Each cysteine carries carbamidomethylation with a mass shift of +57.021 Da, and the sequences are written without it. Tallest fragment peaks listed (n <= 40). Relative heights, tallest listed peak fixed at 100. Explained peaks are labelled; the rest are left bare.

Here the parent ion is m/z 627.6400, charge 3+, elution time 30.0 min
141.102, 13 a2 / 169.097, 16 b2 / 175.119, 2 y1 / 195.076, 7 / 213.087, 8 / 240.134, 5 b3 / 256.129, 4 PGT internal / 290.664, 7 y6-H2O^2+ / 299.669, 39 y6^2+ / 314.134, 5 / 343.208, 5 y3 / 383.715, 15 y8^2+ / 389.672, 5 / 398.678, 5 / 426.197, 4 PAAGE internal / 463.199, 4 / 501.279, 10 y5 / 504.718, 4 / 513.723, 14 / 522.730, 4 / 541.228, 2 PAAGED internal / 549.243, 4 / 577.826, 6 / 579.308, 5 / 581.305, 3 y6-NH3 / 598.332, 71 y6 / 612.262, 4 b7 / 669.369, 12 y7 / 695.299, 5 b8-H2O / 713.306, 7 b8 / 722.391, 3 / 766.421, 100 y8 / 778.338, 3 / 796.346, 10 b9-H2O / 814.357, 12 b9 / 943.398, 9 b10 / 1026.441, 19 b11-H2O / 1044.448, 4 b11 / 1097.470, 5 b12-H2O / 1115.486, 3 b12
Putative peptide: APAAGEDTTETAPAPGTPAR - near certain, 98%
Molecular formula: C78H125N23O31; Calculated mass: 1879.8912 Da; Taxon: Homo sapiens; Measured neutral mass: 1879.898 Da; Order not shown by the fragments: A1-P2, A4-D7, G16-T17, P18-A19

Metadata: The sample was obtained from Homo sapiens. Fragmentation was carried out by HCD.